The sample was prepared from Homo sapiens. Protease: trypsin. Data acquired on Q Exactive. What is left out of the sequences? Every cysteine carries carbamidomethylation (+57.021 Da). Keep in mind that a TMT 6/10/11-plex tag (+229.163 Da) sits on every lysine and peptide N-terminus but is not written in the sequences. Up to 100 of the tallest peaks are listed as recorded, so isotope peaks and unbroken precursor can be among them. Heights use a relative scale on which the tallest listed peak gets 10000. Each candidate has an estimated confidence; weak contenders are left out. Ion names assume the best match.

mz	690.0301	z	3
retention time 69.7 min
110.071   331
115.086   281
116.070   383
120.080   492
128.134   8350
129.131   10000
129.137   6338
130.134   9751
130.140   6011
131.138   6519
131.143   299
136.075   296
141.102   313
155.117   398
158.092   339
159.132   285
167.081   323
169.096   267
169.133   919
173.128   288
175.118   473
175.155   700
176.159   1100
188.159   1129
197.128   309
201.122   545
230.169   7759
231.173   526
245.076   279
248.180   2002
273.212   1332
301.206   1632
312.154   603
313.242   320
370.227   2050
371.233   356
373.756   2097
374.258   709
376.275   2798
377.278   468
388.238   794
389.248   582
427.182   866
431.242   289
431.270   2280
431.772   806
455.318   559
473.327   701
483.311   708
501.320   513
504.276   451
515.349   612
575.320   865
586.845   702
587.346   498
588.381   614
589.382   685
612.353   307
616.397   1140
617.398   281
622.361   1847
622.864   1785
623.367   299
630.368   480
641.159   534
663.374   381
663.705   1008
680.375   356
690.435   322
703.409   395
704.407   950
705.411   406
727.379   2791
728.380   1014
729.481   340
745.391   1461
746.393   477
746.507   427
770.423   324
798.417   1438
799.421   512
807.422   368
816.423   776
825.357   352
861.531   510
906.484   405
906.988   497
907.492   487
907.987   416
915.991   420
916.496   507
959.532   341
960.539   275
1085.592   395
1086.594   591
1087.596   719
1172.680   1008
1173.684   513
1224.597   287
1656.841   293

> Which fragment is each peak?
- reporter, 128.134
- reporter, 129.131
- reporter, 129.137
- reporter, 130.134
- reporter, 130.140
- reporter, 131.138
- reporter, 131.143
- tag ion, 230.169
- tag ion 13C, 231.173
- a1, 273.212
- b1, 301.206
- int PVD, 312.154
- b2-H3PO4, 370.227
- b2-H3PO4 13C, 371.233
- y4²⁺, 373.756
- y4²⁺ 13C, 374.258
- y1, 376.275
- y1 13C, 377.278
- int PVDD, 427.182
- y5²⁺, 431.270
- y5²⁺ 13C, 431.772
- b3-H3PO4, 483.311
- y2-NH3, 515.349
- y8²⁺, 586.845
- y8²⁺ 13C, 587.346
- b4-H3PO4, 612.353
- y3-NH3, 616.397
- y3-NH3 13C, 617.398
- y9²⁺, 622.361
- y9²⁺ 13C, 622.864
- y9²⁺ 13C2, 623.367
- b5-H3PO4, 727.379
- b5-H3PO4 13C, 728.380
- y4-NH3, 729.481
- y4, 746.507
- b6-H3PO4, 798.417
- b6-H3PO4 13C, 799.421
- b5, 825.357
- y5, 861.531
- y6-NH3, 959.532
- y6-NH3 13C, 960.539
- y8, 1172.680
- y8 13C, 1173.684
- b10-H3PO4, 1224.597

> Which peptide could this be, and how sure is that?
AS(+79.97)LEDAPVDDLTRK - very high